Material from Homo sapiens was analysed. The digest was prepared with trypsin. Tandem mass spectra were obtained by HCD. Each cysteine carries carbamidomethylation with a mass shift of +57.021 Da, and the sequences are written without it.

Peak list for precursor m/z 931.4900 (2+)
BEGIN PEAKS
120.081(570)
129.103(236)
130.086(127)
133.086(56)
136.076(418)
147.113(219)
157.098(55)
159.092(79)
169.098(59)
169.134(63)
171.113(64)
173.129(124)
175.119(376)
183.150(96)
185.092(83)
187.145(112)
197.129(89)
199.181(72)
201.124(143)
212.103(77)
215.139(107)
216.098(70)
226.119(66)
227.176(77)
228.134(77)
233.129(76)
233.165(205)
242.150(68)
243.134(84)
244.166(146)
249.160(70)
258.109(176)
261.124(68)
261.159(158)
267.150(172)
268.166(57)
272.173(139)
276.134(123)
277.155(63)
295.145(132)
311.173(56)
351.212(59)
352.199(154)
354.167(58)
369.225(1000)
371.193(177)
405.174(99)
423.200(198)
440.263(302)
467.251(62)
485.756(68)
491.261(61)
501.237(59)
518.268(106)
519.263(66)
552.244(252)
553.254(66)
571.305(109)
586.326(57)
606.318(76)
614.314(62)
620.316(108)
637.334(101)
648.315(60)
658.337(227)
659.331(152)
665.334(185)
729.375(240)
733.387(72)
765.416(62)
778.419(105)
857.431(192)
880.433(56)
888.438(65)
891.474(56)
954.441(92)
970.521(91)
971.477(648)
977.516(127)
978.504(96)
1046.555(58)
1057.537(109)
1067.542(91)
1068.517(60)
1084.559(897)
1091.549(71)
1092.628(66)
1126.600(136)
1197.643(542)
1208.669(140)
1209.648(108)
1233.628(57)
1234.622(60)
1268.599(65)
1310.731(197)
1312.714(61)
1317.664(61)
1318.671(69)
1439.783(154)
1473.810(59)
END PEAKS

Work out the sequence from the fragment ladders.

Precursor: m/z 931.4900; charge: 2+; neutral mass: 1860.965 Da.

Stepping through the y ions from the C-terminus, beginning from water plus a proton (19.018):
y1 175.119: +156.101 = R
y2 272.173: +97.054 = P
y3 369.225: +97.052 = P
y4 440.263: +71.038 = A
y5 571.305: +131.042 = M
y6 658.337: +87.032 = S
y7 729.375: +71.038 = A
y8 857.431: +128.056 = Q
y9 971.477: +114.046 = N
y10 1084.559: +113.082 = L/I
y11 1197.643: +113.084 = L/I
y12 1310.731: +113.088 = L/I
y13 1439.783: +129.052 = E
Remainder from the last y ion to MH+: 422.19 = an unread stretch

From the N-terminus, the b series, with one proton (1.007) as its origin:
b2 295.145: +294.138 = possibly F + F
b3 423.200: +128.055 = Q
b4 552.244: +129.044 = E
b5 665.334: +113.090 = L/I
b6 778.419: +113.085 = L/I

These singly charged ions give only part of the sequence: <gap 294.138>QELLLNQASMAPPR. Leu and Ile weigh the same, so both are written L.

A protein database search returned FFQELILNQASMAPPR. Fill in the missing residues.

- FF: calculated 294.137, observed 294.138
Total: 1860.956 Da calculated, 1860.965 Da from the precursor.

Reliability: 0.90
Explained peaks:
120.081 Imm-F
169.098 internal AP
175.119 y1
199.181 internal LI-CO
215.139 internal EL-CO
227.176 internal LI
228.134 internal LN
243.134 internal EL
258.109 internal QE
267.150 a2
272.173 y2
276.134 internal FQ
295.145 b2
351.212 y3-H2O
352.199 y3-NH3
369.225 y3
371.193 internal QEL
423.200 b3
440.263 y4
552.244 b4
571.305 y5
637.334 a5
658.337 y6
665.334 b5
729.375 y7
778.419 b6
857.431 y8
954.441 y9-NH3
971.477 y9
1067.542 y10-NH3
1084.559 y10
1197.643 y11
1310.731 y12
1439.783 y13